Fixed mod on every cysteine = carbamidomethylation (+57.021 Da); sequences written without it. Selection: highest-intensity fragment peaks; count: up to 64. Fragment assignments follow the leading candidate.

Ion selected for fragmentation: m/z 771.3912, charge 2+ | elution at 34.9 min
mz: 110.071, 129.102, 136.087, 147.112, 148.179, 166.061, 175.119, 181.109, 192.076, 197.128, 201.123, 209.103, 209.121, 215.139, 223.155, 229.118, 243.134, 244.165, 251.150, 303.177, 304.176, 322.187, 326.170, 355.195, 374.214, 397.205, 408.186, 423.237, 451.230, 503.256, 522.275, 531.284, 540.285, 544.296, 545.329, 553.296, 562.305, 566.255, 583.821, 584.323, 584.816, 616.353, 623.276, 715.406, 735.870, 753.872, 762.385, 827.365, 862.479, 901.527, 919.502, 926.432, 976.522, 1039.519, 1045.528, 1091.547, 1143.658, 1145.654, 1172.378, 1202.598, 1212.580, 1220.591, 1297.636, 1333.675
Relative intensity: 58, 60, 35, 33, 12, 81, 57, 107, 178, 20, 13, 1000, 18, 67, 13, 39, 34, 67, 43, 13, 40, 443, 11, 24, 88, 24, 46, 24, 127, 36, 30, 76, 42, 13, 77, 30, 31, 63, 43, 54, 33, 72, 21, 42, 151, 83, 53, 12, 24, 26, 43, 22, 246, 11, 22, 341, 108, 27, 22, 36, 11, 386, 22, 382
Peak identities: 209.103: b2; 322.187: b3; 1220.591: y12; 1333.675: y13; 1091.547: y11; 976.522: y10; 735.870: y14++; 451.230: b4; 181.109: a2; 374.214: y4; 215.139: int(LE-CO); 566.255: b5; 110.071: immonium H; 175.119: y1; 762.385: precursor-H2O++; 251.150: int(HL); 919.502: y9; 715.406: y7; 304.176: b3-H2O; 503.256: y5; 243.134: int(LE); 862.479: y8; 423.237: a4; 926.432: b9; 623.276: b6; 223.155: int(HL-CO); 303.177: y3; 827.365: b8; 1039.519: b10
Suggested sequence: AHLEN(+0.98)GGFVLEAGAR
Posterior probability: 0.99
Theoretical neutral mass: 1540.7634 Da
Precursor mass error: +2.9 ppm
Share of listed intensity explained: 72%
Bond coverage: 13 of 14
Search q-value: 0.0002
Source protein: Pathogenesis-related protein 5-like (PSYICH_LOCUS6221, A0A9P0CP84)
Location: 45-59
Neutral mass: 1540.768 Da

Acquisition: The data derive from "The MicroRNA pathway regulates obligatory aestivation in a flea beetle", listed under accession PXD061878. Sample organism: Psylliodes chrysocephalus. The sample: material: whole body, adult females (pool of 4). The proteins had been digested by trypsin. MS2 spectra: HCD, acquired on Q Exactive.